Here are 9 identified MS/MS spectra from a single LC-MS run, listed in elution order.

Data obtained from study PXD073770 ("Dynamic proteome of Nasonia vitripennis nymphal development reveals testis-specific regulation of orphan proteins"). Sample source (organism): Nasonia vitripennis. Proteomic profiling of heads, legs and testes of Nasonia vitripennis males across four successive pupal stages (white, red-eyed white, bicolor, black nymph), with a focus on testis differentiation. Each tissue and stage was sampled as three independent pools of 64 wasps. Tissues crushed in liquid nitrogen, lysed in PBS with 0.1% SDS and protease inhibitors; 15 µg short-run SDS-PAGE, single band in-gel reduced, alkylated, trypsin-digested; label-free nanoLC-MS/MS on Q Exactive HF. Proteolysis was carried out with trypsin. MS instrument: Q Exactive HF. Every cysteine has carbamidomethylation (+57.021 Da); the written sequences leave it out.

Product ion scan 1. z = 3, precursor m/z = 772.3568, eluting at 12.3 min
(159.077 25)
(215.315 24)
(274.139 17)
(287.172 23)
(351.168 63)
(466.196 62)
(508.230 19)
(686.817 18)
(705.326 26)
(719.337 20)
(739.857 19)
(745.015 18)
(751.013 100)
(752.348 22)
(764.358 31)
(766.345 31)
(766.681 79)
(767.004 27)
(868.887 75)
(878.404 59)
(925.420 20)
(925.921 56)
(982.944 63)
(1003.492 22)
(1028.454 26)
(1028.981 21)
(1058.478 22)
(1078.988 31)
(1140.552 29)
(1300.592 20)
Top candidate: SATGENDRVQGQGHGNQIN[Deamidated]GM[Oxidation]K
Match confidence: 90%
Alternative assignments: none
PTMs: deamidation on N19 and oxidation on M21 | Mass error: +5.6 ppm | Residues whose order the peaks leave open: S1-A2, G4-Q10, G11-G13, G15-Q17, G20-K22
Fragment matches:
159.077 b2
287.172 y3-CH4SO
351.168 y3
466.196 y4
508.230 y9^2+
719.337 b14^2+
751.013 p-CH4SO^3+
766.345 p-H2O^3+
766.681 p-NH3^3+
868.887 b17^2+
878.404 y8
925.420 b18^2+
982.944 b19^2+
1028.454 y19^2+
1058.478 b10
1078.988 y20^2+
1300.592 b13

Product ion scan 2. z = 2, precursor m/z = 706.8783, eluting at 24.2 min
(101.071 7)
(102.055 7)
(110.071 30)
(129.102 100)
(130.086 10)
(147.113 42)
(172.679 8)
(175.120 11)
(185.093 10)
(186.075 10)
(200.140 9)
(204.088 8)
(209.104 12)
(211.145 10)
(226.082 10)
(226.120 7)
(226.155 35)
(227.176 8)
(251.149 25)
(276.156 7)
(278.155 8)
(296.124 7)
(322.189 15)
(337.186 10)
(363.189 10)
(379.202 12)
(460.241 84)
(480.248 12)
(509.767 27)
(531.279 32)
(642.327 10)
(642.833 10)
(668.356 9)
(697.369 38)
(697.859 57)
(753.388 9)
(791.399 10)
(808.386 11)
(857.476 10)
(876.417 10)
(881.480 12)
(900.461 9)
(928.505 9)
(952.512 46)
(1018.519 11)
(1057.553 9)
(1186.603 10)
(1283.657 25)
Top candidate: KPEEALNVAPSEK selected as M+1
Match confidence: 99%
Alternative assignments: none
PTMs: none | Protein: Uncharacterized protein (A0A7M7IMA8) | Residues whose order the peaks leave open: N7-V8
Fragment matches:
102.055 imm(E)
129.102 y1-H2O
130.086 y1-NH3
147.113 y1
185.093 internal PS
226.155 b2
276.156 y2
337.186 b3-H2O
363.189 y3
460.241 y4
531.279 y5
642.327 y12^2+
642.833 y12^2+ isotope
668.356 b6
697.369 p-H2O^2+
697.859 p-NH3^2+
857.476 y8
881.480 b8
928.505 y9
952.512 b9
1057.553 y10
1186.603 y11
1283.657 y12

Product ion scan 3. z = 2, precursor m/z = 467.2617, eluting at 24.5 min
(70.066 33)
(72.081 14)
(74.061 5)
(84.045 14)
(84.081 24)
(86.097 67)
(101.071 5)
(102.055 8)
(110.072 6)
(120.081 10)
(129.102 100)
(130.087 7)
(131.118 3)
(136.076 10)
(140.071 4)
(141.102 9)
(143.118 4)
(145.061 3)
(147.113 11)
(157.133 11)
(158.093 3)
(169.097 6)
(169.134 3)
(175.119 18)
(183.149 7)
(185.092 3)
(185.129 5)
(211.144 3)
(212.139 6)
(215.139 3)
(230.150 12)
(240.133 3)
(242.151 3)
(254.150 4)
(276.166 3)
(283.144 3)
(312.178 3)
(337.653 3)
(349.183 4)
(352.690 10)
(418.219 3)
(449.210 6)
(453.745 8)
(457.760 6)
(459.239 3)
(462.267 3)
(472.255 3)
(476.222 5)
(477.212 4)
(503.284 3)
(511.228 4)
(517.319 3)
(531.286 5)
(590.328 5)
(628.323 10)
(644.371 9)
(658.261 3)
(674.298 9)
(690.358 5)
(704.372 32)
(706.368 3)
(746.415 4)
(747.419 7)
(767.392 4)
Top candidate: TKPIW[Dioxidation]TR
Match confidence: 85%
Alternative assignments: none
PTMs: dioxidation on W5 | Mass error: +0.9 ppm | Residues whose order the peaks leave open: T1-K2, P3-W5
Fragment matches:
70.066 imm(P)
74.061 a1
84.081 imm(K-NH3)
86.097 imm(L/I)
158.093 y1-NH3
175.119 y1
212.139 b2-H2O
230.150 b2
276.166 y2
352.690 y5^2+
476.222 y3-H2O
477.212 y3-NH3
704.372 y5

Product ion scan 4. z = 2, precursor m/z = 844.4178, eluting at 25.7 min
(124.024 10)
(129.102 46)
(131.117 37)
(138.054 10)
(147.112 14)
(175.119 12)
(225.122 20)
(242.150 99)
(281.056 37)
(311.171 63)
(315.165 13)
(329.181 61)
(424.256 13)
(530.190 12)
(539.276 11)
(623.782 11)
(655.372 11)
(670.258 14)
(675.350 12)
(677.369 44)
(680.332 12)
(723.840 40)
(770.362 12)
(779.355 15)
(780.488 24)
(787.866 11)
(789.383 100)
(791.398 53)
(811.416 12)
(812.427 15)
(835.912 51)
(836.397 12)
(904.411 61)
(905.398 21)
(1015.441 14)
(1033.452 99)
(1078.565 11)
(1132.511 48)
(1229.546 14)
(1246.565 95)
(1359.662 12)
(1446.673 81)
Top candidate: LQSINVEN[Deamidated]NEENRK
Match confidence: 95%
Alternative assignments: none
PTMs: deamidation on N8 | Mass error: +2.2 ppm | Protein: Fructose-bisphosphate aldolase (100118253, A0A7M7Q3V4) | Residues whose order the peaks leave open: E10-R13
Fragment matches:
129.102 y1-H2O
147.112 y1
225.122 b2-NH3
242.150 b2
311.171 b3-H2O
315.165 internal SIN
329.181 b3
424.256 b4-H2O
539.276 b5-NH3
623.782 y10^2+
655.372 b6
675.350 y5
680.332 y11^2+
723.840 y12^2+
779.355 y13-NH3^2+
787.866 y13^2+
789.383 y6
835.912 p-NH3^2+
904.411 y7
1015.441 y8-H2O
1033.452 y8
1132.511 y9
1229.546 y10-NH3
1246.565 y10
1359.662 y11
1446.673 y12

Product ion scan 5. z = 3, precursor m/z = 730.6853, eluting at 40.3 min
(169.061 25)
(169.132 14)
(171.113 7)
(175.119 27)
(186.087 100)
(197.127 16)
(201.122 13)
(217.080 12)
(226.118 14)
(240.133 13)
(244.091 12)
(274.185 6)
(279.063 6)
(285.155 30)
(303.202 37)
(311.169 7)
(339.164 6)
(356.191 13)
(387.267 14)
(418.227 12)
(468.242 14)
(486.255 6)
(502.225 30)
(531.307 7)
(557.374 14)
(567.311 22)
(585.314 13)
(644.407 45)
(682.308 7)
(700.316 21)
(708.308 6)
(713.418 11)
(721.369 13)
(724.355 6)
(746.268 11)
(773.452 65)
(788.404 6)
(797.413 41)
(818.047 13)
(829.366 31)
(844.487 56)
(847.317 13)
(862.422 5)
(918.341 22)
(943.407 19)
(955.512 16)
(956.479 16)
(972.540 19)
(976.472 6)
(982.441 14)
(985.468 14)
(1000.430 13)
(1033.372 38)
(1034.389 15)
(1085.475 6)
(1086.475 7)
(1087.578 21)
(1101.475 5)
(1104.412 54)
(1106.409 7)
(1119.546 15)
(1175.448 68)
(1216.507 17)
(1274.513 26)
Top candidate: TRDEPTENGTDQAESGLLVR selected as M+2
Match confidence: 99%
Alternative assignments: none
PTMs: none | Residues whose order the peaks leave open: T1-E4, P5-T6, G16-L17
Fragment matches:
175.119 y1
274.185 y2
387.267 y3
502.225 b4
557.374 y5
644.407 y6
682.308 b6-H2O
700.316 b6
708.308 b13^2+
773.452 y7
829.366 b7
844.487 y8
943.407 b8
955.512 y9-NH3
972.540 y9
1000.430 b9
1087.578 y10
1101.475 b10
1216.507 b11

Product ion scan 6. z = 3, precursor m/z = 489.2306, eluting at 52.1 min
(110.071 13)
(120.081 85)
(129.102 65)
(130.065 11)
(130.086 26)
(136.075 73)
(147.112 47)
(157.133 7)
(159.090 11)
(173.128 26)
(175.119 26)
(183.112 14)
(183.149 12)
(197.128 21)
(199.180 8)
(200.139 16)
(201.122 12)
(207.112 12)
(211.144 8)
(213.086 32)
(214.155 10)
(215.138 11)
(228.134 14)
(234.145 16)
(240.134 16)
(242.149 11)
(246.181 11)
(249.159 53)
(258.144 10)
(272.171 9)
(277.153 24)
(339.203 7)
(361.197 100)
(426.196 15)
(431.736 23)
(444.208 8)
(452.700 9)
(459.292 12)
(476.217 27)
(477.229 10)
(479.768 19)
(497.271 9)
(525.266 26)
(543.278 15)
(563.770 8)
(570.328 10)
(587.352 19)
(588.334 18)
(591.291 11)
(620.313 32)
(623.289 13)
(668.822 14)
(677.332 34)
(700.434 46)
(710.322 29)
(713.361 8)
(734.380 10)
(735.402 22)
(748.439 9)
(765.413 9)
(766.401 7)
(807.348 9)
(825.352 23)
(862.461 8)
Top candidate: EKADVPDSFDWR selected as M+1
Match confidence: 99%
Alternative assignments: none
PTMs: none | Protein: Uncharacterized protein (100119862, A0A7M7GAV4) | Residues whose order the peaks leave open: E1-K2, A3-D4
Fragment matches:
120.081 imm(F)
159.090 imm(W)
175.119 y1
240.134 b2-H2O
258.144 b2
361.197 y2
426.196 b4-H2O
444.208 b4
452.700 y7-H2O^2+
476.217 y3
525.266 b5-H2O
543.278 b5
623.289 y4
710.322 y5
807.348 y6-H2O
825.352 y6

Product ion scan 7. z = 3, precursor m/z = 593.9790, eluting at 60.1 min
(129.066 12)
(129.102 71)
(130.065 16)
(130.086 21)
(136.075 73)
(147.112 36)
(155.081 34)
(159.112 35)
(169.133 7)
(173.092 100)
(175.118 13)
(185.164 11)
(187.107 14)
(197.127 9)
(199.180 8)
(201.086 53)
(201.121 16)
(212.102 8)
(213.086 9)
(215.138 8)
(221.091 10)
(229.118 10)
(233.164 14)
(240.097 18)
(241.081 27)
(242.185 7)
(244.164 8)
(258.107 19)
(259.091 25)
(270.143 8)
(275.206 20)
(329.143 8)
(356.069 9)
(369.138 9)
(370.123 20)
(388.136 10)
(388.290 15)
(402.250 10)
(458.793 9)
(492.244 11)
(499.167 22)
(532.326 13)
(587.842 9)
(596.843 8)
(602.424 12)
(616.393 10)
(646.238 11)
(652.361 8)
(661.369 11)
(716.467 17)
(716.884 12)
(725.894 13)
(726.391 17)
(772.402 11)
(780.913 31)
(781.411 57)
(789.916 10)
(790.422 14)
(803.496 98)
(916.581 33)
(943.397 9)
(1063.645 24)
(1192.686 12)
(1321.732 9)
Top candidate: AEQEEEFISNTLLKK selected as M+1
Match confidence: 99%
Alternative assignments: none
PTMs: none | Protein: Coiled-coil domain-containing protein 6 (A0A7M7Q5J5) | Residues whose order the peaks leave open: A1-E2, T11-L12
Fragment matches:
129.102 y1-H2O
130.086 y1-NH3
147.112 y1
173.092 a2
197.127 internal TL-H2O
201.086 b2
201.121 internal IS
215.138 internal TL
240.097 internal EQ-H2O
241.081 internal EE-H2O
242.185 internal LK
258.107 internal EQ
259.091 internal EE
275.206 y2
329.143 b3
370.123 internal EEE-H2O
388.136 internal EEE
388.290 y3
402.250 y7^2+
458.793 y8^2+
532.326 y9^2+
587.842 y10-H2O^2+
596.843 y10^2+
602.424 y5
652.361 y11-H2O^2+
661.369 y11^2+
716.467 y6
716.884 y12-H2O^2+
725.894 y12^2+
726.391 y12^2+ isotope
780.913 y13-H2O^2+
781.411 y13-NH3^2+
789.916 y13^2+
790.422 y13^2+ isotope
803.496 y7
916.581 y8
1063.645 y9
1192.686 y10
1321.732 y11

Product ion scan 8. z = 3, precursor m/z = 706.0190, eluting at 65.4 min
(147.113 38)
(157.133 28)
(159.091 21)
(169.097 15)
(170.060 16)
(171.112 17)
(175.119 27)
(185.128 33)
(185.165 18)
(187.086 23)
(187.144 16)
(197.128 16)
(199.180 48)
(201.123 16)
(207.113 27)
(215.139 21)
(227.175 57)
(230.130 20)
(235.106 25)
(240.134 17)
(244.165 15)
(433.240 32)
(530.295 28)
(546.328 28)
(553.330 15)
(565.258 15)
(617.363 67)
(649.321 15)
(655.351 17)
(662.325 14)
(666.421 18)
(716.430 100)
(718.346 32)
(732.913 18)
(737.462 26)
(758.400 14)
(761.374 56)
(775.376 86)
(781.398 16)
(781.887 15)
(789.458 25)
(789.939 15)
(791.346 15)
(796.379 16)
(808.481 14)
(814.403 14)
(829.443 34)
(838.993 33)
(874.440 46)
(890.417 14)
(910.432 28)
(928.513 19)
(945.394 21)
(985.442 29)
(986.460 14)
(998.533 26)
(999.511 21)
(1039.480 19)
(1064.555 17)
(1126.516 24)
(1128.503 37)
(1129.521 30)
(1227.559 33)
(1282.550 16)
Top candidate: LLVDEANNDDNSVVALSQAK selected as M+1
Match confidence: 90%
Alternative assignments: none
PTMs: none | Residues whose order the peaks leave open: V3-V13, S17-A19
Fragment matches:
147.113 y1
199.180 a2
201.123 y2-NH3
227.175 b2
433.240 y4
546.328 y5
617.363 y6
716.430 y7
1282.550 b12-H2O

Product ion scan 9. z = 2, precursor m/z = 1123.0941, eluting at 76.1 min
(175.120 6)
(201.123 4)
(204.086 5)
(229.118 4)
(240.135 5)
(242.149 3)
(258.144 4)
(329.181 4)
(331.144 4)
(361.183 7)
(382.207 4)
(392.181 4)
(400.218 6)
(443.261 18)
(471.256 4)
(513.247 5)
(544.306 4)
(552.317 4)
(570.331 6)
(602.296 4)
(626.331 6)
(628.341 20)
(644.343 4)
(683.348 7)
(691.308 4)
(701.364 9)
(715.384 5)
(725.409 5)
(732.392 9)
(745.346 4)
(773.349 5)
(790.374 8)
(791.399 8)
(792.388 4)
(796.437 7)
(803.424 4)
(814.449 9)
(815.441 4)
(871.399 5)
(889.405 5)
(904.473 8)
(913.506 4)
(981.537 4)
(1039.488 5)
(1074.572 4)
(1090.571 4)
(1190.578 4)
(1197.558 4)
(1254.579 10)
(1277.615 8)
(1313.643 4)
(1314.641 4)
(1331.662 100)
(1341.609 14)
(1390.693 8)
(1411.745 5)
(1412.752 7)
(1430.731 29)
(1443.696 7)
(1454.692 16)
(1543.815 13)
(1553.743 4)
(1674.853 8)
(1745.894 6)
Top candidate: VASIQAMIVPCGITASTTPAQK selected as M+1
Match confidence: 99%
Alternative assignments: none
PTMs: only the fixed ones | Protein: Bifunctional glutamate/proline--tRNA ligase (A0A7M7QFY7) | Residues whose order the peaks leave open: V1-S3, I4-Q5, P10-C11, G12-I13, S16-T17, P19-K22
Fragment matches:
201.123 internal SI
240.135 b3-H2O
242.149 internal IQ
258.144 b3
329.181 y3-NH3
331.144 internal QAM
400.218 internal ASIQ
443.261 y4
544.306 y5
552.317 b6-H2O
683.348 b7-H2O
701.364 b7
732.392 y7
796.437 b8-H2O
803.424 y8
814.449 b8
904.473 y9
1074.572 y11
1313.643 y13-H2O
1314.641 y13-NH3
1331.662 y13
1430.731 y14
1543.815 y15
1674.853 y16
1745.894 y17